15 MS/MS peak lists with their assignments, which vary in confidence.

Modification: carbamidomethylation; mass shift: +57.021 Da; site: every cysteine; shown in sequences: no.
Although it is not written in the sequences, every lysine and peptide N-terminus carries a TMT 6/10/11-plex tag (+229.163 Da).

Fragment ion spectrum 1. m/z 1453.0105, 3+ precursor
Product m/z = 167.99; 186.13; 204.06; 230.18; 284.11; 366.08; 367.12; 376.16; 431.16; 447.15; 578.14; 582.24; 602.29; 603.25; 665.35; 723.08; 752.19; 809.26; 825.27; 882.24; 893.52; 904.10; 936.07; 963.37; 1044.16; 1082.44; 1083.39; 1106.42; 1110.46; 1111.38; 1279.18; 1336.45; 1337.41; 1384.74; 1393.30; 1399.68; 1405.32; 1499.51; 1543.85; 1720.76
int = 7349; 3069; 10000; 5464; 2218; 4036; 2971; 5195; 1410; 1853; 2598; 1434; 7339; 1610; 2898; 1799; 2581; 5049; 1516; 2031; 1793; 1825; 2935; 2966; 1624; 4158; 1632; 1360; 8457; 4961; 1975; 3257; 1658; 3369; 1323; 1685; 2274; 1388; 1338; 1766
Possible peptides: not identified
Observed mass: 4356.010 Da

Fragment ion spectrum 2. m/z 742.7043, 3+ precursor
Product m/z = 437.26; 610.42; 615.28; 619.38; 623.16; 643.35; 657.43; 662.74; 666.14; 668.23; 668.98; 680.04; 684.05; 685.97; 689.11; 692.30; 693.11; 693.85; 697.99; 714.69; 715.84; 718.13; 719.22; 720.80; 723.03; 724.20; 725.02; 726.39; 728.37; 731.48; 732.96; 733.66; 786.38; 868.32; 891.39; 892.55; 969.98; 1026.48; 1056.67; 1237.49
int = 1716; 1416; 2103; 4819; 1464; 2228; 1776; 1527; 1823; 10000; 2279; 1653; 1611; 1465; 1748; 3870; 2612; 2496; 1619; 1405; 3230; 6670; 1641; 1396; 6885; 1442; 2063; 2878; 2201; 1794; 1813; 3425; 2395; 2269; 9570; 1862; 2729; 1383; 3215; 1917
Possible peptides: no confident match
Observed mass: 2225.091 Da

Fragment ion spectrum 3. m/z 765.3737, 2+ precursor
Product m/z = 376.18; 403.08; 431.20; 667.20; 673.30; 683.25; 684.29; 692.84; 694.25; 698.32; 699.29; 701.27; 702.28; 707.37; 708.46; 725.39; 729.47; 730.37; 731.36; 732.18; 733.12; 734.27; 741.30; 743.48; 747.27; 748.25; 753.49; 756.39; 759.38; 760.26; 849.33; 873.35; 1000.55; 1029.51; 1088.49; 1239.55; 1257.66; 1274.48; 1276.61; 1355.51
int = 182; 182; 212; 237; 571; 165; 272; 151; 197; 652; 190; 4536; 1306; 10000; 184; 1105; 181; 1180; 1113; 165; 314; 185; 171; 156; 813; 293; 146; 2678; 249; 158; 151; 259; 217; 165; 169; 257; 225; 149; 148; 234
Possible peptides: not identified
Observed mass: 1528.733 Da

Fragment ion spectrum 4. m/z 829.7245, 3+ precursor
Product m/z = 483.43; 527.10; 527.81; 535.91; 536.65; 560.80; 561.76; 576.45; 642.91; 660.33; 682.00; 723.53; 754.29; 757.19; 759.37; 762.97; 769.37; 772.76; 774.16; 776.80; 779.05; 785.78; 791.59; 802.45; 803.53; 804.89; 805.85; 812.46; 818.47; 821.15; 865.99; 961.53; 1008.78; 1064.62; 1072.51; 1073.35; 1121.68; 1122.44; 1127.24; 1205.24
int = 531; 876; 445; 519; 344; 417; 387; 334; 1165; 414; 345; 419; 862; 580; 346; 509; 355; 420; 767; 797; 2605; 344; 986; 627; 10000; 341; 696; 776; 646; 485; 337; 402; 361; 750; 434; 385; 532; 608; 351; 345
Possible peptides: no peptide assigned
Observed mass: 2486.152 Da

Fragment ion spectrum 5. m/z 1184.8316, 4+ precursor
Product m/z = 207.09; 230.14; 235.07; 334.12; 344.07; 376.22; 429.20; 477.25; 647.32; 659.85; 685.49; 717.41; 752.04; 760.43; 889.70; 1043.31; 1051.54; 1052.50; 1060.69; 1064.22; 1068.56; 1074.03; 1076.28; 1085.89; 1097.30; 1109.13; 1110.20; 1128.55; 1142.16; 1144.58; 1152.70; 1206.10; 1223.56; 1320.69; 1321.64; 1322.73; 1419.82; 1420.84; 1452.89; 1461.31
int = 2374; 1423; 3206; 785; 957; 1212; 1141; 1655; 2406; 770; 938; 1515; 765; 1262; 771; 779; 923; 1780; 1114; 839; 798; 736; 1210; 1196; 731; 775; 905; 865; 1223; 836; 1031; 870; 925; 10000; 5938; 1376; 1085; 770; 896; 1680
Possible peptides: none found
Observed mass: 4735.297 Da

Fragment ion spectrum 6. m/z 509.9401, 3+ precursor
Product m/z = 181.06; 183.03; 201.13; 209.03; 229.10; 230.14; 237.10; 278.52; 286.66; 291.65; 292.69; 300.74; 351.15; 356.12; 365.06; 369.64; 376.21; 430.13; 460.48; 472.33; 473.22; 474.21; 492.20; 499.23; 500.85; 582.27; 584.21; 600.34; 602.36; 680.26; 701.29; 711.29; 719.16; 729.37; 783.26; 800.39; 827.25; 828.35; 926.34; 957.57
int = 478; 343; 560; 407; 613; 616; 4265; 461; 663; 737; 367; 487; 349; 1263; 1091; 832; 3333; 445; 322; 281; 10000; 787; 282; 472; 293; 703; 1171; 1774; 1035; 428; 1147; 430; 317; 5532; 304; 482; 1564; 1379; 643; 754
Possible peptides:
1) SLS(+79.97)TEVEPK | 85%
2) S(+79.97)LSTEVEPK | 10%
3) SLST(+79.97)EVEPK | 5%
Mass error: -0.9 ppm
Share of listed intensity explained: 75%
Backbone bonds with an ion: 5 of 8
Protein match: Testis-expressed protein 2 (TEX2, Q8IWB9)
Observed mass: 1526.798 Da
Identified fragments for the leading candidate: y2 at 473.22, b5-H3PO4 at 729.37, y2++ at 237.10, y1 at 376.21, b4-H3PO4 at 600.34, b5 at 827.25, y3-H2O at 584.21, y4 at 701.29, b5-H3PO4++ at 365.06, y3 at 602.36, y2 13C at 474.21, b7-H3PO4 at 957.57, b6 at 926.34, b4-H3PO4++ at 300.74, b3-H3PO4 at 499.23, b2 at 430.13, b4-H2O at 680.26, y4++ at 351.15, y7-H3PO4++ at 500.85

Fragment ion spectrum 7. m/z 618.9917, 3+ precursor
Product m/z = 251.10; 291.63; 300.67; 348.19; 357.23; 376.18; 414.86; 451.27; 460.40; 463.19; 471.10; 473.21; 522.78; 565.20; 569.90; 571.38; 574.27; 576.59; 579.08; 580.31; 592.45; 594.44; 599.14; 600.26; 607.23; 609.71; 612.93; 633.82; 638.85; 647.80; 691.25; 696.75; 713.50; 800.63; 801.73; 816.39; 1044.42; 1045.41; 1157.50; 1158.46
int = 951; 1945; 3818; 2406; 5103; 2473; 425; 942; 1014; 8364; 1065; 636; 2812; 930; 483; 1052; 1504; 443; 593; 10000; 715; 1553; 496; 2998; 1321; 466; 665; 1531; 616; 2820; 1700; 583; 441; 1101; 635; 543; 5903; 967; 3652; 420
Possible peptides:
1) TESS(+79.97)LSLDIHSK | 50%
2) TES(+79.97)SLSLDIHSK | 35%
3) T(+79.97)ESSLSLDIHSK | 10%
4) TESSLS(+79.97)LDIHSK | 5%
Protein match: Signal-induced proliferation-associated 1-like protein 1 (SIPA1L1, O43166)
Observed mass: 1853.953 Da
Identified fragments for the leading candidate: y2 at 463.19, b8-H3PO4 at 1044.42, y4++ at 357.23, y3++ at 300.67, b9-H3PO4 at 1157.50, y3 at 600.26, b10-H3PO4++ at 647.80, b8-H3PO4++ at 522.78, y1 at 376.18, b11-H3PO4++ at 691.25, y6++ at 471.10, y8++ at 571.38, b8-H3PO4 13C at 1045.41, prec-H2O+++ at 612.93, b9-H3PO4++ at 579.08, b10++ at 696.75, b6-H3PO4 at 816.39, y4 at 713.50, y5++ at 414.86, b9-H3PO4 13C at 1158.46

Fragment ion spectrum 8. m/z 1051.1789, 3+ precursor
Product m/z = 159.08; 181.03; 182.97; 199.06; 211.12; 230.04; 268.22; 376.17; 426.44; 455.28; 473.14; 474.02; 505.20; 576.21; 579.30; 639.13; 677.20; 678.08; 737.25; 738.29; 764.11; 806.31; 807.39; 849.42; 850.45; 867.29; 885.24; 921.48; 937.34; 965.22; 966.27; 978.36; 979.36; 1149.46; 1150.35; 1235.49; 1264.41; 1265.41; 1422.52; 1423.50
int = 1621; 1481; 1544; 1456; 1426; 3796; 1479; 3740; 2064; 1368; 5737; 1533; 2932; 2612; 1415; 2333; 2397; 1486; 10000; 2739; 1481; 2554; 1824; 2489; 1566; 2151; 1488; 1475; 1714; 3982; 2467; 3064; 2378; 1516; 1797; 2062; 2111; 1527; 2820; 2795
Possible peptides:
1) SSS(+79.97)PSPLPTLGPLWGTNGDGDETAEK | 65%
2) SS(+79.97)SPSPLPTLGPLWGTNGDGDETAEK | 15%
3) SSSPS(+79.97)PLPTLGPLWGTNGDGDETAEK | 10%
4) S(+79.97)SSPSPLPTLGPLWGTNGDGDETAEK | 10%
Protein match: GRB10-interacting GYF protein 1 (GIGYF1, O75420)
Observed mass: 3150.515 Da
Identified fragments for the leading candidate: b5-H2O at 737.25, b3-H3PO4 at 473.14, b7 at 965.22, y1 at 376.17, y7 at 978.36, y2 at 505.20, y12 at 1422.52, y12 13C at 1423.50, b5-H2O 13C at 738.29, y3 at 576.21, y5 at 806.31, b7 13C at 966.27, y4 at 677.20, y7 13C at 979.36, b7-H3PO4 at 867.29, y10 at 1264.41, b11-H3PO4 at 1235.49, y9 at 1150.35, a7 at 937.34, b3-H3PO4 13C at 474.02, y10 13C at 1265.41, y6 at 921.48

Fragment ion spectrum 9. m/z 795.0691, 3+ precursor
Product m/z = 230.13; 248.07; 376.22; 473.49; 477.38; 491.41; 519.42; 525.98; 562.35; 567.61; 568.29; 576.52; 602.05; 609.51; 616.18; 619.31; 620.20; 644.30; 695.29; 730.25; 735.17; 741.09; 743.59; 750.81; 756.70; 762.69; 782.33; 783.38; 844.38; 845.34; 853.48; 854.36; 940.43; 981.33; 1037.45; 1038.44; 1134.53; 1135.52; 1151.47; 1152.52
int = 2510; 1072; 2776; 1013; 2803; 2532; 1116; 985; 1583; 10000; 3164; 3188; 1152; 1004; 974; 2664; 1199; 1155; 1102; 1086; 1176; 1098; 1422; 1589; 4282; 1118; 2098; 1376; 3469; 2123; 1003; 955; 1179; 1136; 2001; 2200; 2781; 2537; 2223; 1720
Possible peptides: unknown
Observed mass: 2382.185 Da

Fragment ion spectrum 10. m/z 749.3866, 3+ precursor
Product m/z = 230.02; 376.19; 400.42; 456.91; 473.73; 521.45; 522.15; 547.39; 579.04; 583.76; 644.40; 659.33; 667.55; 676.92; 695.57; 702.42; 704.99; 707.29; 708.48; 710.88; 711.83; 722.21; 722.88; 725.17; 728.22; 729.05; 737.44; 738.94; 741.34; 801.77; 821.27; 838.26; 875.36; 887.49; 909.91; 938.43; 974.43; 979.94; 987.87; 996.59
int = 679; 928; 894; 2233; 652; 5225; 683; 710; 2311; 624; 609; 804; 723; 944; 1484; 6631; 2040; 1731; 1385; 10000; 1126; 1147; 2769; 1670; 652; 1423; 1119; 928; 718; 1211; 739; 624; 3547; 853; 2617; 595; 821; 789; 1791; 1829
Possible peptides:
1) TS(+79.97)FSVGSDDELGPIRK | 50%
2) T(+79.97)SFSVGSDDELGPIRK | 25%
3) TSFS(+79.97)VGSDDELGPIRK | 20%
Protein match: Rho GTPase-activating protein 35 (ARHGAP35, Q9NRY4)
Observed mass: 2245.138 Da
Identified fragments for the leading candidate: y7++ at 521.45, y14++ at 875.36, y8++ at 579.04, y6++ at 456.91, y13++ or b13++ at 801.77, y1 at 376.19, y5++ or b2-H3PO4 at 400.42, b3-H3PO4 at 547.39, y14+++ at 583.76

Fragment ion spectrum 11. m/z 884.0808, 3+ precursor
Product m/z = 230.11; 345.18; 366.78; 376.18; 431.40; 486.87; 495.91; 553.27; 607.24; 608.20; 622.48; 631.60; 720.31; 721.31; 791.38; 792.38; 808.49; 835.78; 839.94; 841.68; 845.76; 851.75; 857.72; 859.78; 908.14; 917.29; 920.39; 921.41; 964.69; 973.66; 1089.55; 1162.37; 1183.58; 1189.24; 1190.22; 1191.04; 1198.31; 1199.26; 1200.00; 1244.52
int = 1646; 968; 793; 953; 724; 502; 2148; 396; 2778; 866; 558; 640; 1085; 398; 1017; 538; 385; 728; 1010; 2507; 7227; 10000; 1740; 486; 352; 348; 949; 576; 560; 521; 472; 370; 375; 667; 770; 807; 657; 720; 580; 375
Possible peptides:
1) DFDIAEQNESS(+79.97)DEESLRK | 55%
2) DFDIAEQNES(+79.97)SDEESLRK | 45%
Protein match: DnaJ homolog subfamily C member 1 (DNAJC1, Q96KC8)
Observed mass: 2649.221 Da
Identified fragments for the leading candidate: prec-H3PO4+++ at 851.75, b3 at 607.24, y6++ at 495.91, b4 at 720.31, b5 at 791.38, b1 at 345.18, y1 at 376.18, b6 at 920.39, b3 13C at 608.20, y4++ at 366.78, y5++ at 431.40, b5 13C at 792.38, b4 13C at 721.31, y7++ at 553.27, b8 at 1162.37

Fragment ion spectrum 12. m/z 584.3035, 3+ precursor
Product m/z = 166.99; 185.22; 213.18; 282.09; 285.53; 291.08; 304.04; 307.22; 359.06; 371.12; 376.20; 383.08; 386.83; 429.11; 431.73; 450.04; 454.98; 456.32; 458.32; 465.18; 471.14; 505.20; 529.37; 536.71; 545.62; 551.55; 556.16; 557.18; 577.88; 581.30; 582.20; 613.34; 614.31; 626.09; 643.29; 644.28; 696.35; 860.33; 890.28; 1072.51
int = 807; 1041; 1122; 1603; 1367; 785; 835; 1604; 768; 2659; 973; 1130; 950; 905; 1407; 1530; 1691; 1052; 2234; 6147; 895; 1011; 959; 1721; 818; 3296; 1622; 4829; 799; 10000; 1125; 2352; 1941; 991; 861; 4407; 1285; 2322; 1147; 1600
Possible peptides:
1) EVVSFS(+79.97)PDPLPVR | 99%
Mass error: -1.1 ppm
Share of listed intensity explained: 54%
Backbone bonds with an ion: 7 of 12
Protein match: Cytosolic endo-beta-N-acetylglucosaminidase (ENGASE, Q8NFI3)
Observed mass: 1749.889 Da
Identified fragments: y5 at 581.30, b3 at 557.18, b4 at 644.28, prec-H3PO4+++ at 551.55, y3 at 371.12, b6-H3PO4 at 860.33, b2 at 458.32, b8-H3PO4++ at 536.71, b8-H3PO4 at 1072.51, y8-H3PO4++ at 431.73, y6 at 696.35, y5 13C at 582.20, y9-H3PO4++ at 505.20, a3 at 529.37, y5++ at 291.08, b1 at 359.06

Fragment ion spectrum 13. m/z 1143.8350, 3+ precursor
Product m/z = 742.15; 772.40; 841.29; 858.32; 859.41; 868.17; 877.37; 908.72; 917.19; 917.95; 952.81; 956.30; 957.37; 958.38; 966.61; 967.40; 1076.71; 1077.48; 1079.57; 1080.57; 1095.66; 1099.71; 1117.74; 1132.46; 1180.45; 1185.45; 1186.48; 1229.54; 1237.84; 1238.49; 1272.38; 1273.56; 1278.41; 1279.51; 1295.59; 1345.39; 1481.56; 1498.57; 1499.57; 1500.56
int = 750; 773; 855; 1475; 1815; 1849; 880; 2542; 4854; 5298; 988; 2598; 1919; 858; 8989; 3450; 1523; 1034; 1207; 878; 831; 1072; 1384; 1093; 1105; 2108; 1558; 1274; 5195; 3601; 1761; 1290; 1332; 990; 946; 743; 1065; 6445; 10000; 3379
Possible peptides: none found
Observed mass: 3428.483 Da

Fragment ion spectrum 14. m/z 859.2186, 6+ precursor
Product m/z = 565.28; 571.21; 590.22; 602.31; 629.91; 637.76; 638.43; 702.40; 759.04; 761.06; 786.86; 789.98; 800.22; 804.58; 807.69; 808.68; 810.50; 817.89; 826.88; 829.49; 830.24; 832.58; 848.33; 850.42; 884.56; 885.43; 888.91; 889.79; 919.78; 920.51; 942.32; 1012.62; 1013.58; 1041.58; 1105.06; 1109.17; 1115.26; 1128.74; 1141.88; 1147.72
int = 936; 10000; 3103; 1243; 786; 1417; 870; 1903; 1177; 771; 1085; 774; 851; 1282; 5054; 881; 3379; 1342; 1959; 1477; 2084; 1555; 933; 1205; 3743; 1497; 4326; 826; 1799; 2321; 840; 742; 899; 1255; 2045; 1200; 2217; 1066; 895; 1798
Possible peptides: unknown
Observed mass: 5149.268 Da

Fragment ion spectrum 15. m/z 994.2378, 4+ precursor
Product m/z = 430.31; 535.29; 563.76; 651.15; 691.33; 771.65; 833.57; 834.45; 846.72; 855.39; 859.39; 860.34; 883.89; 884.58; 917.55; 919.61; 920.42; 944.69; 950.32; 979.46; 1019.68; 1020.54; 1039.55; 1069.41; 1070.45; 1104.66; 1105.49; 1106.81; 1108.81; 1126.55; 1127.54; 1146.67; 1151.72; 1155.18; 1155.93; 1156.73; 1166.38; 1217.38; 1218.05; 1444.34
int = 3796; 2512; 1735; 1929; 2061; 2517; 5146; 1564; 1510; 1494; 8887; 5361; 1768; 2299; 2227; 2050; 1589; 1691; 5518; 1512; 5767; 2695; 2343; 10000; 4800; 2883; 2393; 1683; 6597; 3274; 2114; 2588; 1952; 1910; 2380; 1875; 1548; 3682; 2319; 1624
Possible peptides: no confident match
Observed mass: 3972.922 Da

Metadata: Sample source (organism): Homo sapiens. Instrument used: Orbitrap Fusion. Low-resolution MS/MS; allow 0.5 m/z on fragment masses.